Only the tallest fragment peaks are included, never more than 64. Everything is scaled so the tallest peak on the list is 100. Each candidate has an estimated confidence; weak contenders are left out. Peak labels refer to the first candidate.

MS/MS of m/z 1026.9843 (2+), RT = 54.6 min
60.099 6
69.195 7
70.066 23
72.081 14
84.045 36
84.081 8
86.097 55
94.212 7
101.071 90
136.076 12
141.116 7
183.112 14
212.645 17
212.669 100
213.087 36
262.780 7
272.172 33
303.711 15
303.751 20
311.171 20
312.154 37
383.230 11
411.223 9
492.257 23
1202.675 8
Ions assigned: 272.172 is y2 +PR; 492.257 is y4 +GY; 183.112 is b2-H2O; 311.171 is b3-H2O; 312.154 is b3-NH3; 411.223 is internal-PDVV; 70.066 is imm P; 72.081 is imm V; 84.045 is imm E-H2O; 86.097 is imm L/I; 101.071 is imm Q; 136.076 is imm Y
Plausible peptides: {"LSQPDVVENGFM[Oxidation]LDGYPR": "60%"}
Neutral mass: 2051.954 Da

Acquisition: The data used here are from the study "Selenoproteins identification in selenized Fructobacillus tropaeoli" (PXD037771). The sample analysed here came from Fructobacillus tropaeoli. Cell-free extract separated by SEC (Superdex 200) with ICP-MS detection of Se; main peak collected, reduced (DTT), alkylated (iodoacetamide), trypsin digested on filter; nanoLC C18 90 min gradient, Q Exactive HF MS/MS. Recorded for this sample: strain: CRL 2034; material: cell-free extract; medium: MRSf; time: 24 h growth; extract: size-exclusion chromatography selenium peak fraction, trypsin digest. For digestion, trypsin was used. Recorded with HCD fragmentation (instrument: Q Exactive HF).